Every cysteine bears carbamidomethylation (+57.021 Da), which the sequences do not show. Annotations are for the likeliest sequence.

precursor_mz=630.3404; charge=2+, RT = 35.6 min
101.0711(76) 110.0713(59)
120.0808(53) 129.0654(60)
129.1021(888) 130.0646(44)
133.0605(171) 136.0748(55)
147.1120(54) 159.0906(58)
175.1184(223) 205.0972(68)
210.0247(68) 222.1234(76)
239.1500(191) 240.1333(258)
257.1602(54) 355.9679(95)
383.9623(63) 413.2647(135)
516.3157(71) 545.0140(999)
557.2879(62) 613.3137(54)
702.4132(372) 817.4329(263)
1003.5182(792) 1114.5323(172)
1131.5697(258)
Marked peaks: y1 (175.12) | y4 (516.32) | y6 (702.41) | y7 (817.43) | y8 (1003.52) | y9 (1131.57) | b2 (257.16) | y9-H2O++ (557.29) | b2-H2O (239.15) | b2-NH3 (240.13) | Q immonium (101.07) | W immonium (159.09)
ID: KQWDSVVLER
How sure: 99%
Modifications: none
Molecular formula: C56H90N16O17
Bond coverage: 6 of 9
Organism: Homo sapiens
Measured neutral mass: 1258.666 Da

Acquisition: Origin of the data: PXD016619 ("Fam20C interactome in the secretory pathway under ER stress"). Sample from Homo sapiens. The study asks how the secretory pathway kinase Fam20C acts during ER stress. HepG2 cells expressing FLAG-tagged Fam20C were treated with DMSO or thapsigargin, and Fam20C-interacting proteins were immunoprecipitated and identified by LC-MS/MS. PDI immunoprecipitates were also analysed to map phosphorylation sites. Experimental condition: strain: HepG2; material: cells; genotype: FLAG-tagged Fam20C overexpression; extract: anti-FLAG immunoprecipitation, in-gel digest. Peptides were produced with trypsin as the protease. The measurements used Q Exactive as the mass spectrometer and HCD for fragmentation.